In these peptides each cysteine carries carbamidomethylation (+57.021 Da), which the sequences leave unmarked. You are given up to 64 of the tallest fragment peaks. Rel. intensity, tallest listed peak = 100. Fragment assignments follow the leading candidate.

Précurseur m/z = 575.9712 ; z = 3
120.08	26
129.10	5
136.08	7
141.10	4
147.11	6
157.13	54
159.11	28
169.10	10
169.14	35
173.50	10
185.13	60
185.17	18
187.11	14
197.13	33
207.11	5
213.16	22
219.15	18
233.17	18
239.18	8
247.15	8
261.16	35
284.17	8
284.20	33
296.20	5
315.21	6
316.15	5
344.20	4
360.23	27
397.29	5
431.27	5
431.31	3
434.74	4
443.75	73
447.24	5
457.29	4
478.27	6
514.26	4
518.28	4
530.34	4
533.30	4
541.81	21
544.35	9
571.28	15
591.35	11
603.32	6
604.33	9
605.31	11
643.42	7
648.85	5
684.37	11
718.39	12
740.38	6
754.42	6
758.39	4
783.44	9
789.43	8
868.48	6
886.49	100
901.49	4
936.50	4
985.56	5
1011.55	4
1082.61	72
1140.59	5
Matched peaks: imm F 120.08; y1-H2O+ 129.10; imm Y 136.08; y1+ 147.11; a2+ 187.11; y4+ 478.27; y6+ 754.42; y7+ 901.49; y9-H2O+ 1011.55
Sequences that fit: {"VDPLSQGGAFYISMIK": "fairly high"}
Molecular formula: C79H124N18O23S | Taxon: Saccharomyces cerevisiae | Observed mass: 1724.892 Da | Order taken from the database: V1-A9, Y11-I12, S13-I15

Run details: This one is from Saccharomyces cerevisiae. Experimental condition: method: nano C18 LC, Orbitrap Fusion DDA, label-free. Proteins were cut into peptides with trypsin. MS/MS fragmentation: HCD.